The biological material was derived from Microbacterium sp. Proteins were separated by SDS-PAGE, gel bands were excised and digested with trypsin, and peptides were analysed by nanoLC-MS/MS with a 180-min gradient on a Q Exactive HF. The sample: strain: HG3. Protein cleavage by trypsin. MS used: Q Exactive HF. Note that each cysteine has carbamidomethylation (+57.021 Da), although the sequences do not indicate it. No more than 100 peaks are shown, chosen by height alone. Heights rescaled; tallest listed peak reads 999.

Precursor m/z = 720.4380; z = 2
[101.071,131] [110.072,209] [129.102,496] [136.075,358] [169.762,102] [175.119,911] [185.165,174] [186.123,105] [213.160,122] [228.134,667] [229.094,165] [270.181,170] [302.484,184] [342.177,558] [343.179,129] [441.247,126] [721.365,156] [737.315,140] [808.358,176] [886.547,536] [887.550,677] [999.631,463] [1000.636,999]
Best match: INNVLGQALLTKR (prob. 0.90)
Formula: C63H114N20O18 | Cleavages seen: 5 of 12 | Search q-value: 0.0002 | Residues the ladder does not order: I1-N2, G6-K12
Fragment ions:
  175.119 y_1
  228.134 b_2
  342.177 b_3
  886.547 y_8
  999.631 y_9
  185.165 int VL-CO
  270.181 int VLG
  229.094 int NN
  101.071 Q immonium
  343.179 b_3 isotope
  441.247 b_4
  213.160 int VL